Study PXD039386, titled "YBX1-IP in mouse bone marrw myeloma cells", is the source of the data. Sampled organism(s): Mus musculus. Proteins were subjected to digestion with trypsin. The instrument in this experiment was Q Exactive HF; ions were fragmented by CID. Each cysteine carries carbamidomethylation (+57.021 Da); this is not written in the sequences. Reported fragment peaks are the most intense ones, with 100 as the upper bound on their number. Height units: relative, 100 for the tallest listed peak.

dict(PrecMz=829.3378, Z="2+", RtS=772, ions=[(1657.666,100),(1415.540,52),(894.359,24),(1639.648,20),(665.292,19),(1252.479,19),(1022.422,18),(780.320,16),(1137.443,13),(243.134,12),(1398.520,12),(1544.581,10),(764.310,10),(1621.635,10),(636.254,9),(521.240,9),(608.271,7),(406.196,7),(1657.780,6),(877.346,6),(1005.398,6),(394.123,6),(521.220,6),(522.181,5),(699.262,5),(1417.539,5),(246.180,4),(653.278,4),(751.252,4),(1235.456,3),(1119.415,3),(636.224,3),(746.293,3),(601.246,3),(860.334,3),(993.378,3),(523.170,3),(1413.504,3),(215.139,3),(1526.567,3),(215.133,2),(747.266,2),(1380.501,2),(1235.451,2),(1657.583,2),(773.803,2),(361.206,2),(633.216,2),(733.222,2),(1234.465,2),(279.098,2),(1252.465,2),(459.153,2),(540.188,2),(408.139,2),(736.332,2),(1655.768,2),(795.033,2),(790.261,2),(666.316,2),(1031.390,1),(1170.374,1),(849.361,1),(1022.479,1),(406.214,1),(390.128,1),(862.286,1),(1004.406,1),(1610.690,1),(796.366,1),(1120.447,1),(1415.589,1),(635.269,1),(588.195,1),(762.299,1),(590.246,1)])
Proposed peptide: IEYDDQNDGSCDVK - confident, 99%
PTMs: only the fixed ones; Backbone bonds with an ion: 12 of 13; Order not fixed by the main ion series: V13-K14
Fragment ions:
y(2) +VK	246.180
y(3) +D	361.206
y(4) +C	521.240
y(5) +S	608.271
y(6) +G	665.292
y(7) +D	780.320
y(8) +N	894.359
y(9) +Q	1022.422
y(11) +DD	1252.479
y(12) +Y	1415.540
y(13) +E	1544.581
b(2) +IE	243.134
b(3) +Y	406.196
b(4) +D	521.220
b(5) +D	636.254
b(6) +Q	764.310
b(8) +ND	993.378
b(10) +GS	1137.443
y(7)-H2O	762.299
y(8)-NH3	877.346
y(9)-H2O	1004.406
y(9)-NH3	1005.398
y(11)-H2O	1234.465
y(11)-NH3	1235.451
y(12)-NH3	1398.520
y(12)-H2O++	699.262
y(13)-H2O	1526.567
b(6)-H2O	746.293
b(7)-H2O	860.334
b(10)-H2O	1119.415
a(2)	215.139
p	1657.666
int(YD)	279.098
int(EYD-H2O)	390.128
int(YDD)	394.123
int(EYD)	408.139
int(YDDQ)	522.181
int(EYDD)	523.170